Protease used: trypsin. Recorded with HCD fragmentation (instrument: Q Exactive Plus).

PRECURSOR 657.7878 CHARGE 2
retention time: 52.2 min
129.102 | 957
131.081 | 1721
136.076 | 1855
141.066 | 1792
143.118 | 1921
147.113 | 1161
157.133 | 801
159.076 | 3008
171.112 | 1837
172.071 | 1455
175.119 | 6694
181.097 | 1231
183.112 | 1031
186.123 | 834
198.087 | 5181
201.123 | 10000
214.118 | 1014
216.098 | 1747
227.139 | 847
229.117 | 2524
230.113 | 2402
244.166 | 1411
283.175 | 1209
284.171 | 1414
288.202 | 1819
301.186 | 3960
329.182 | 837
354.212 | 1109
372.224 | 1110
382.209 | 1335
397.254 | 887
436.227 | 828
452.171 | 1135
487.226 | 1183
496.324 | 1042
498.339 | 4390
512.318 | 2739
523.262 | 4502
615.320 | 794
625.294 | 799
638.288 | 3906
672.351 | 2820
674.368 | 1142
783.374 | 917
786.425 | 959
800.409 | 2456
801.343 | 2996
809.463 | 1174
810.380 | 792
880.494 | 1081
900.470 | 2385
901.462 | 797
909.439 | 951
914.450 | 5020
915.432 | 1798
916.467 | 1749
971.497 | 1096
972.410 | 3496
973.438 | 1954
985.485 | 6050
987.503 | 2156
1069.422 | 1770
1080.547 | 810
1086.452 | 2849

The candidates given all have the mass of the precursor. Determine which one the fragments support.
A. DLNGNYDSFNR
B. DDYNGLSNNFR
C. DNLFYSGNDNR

Option: A; peptide: DLNGNYDSFNR.

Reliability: 0.99
Fragment assignments: {"136.076": "immonium Y", "175.119": "y1", "201.123": "a2", "229.117": "b2", "436.227": "y3", "523.262": "y4", "638.288": "y5", "801.343": "y6", "972.410": "y8", "1069.422": "y9-NH3", "1086.452": "y9"}